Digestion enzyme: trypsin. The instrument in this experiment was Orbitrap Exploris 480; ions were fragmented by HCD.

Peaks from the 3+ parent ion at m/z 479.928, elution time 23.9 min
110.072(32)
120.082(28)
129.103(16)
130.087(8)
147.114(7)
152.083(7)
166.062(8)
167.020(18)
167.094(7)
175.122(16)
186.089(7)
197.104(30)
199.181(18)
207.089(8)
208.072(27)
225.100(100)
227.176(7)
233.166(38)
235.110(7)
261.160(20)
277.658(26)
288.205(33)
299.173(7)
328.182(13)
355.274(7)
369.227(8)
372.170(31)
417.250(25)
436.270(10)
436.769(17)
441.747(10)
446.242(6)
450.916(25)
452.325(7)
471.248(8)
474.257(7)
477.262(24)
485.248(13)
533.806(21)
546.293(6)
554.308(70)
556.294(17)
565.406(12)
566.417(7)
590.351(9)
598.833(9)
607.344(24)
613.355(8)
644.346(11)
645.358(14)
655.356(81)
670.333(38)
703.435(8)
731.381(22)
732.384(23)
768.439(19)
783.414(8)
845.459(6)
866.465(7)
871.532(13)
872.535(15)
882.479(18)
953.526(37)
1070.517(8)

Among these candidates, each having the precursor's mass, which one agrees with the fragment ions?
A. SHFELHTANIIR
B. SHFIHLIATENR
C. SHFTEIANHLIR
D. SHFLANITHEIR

D. The counts of b and y ions that match are 6 for A, 8 for B, 6 for C and 20 for D.

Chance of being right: 99%
Fragment ions: 110.07 imm. H, 120.08 imm. F, 175.12 y1, 186.09 internal AN, 197.10 a2, 207.09 b2-H2O, 225.10 b2, 233.17 internal FL-CO, 261.16 internal FL, 277.66 y4^2, 288.21 y2, 299.17 internal LAN, 328.18 y5^2, 372.17 b3, 417.25 y3, 441.75 y7^2, 446.24 internal FLAN, 450.92 y11^3, 474.26 precursor-NH3^3, 477.26 y8^2, 485.25 b4, 533.81 y9^2, 554.31 y4, 556.29 b5, 598.83 y10-NH3^2, 607.34 y10^2, 655.36 y5, 670.33 b6, 768.44 y6, 783.41 b7, 866.47 b8-H2O, 882.48 y7, 953.53 y8
Another precursor seems to contribute: KILPIPAIEVSKK/3 at m/z 479.32, with 147.11 y1, 355.27 b3, 452.33 b4, 590.35 y5, 703.44 y6, 871.53 y8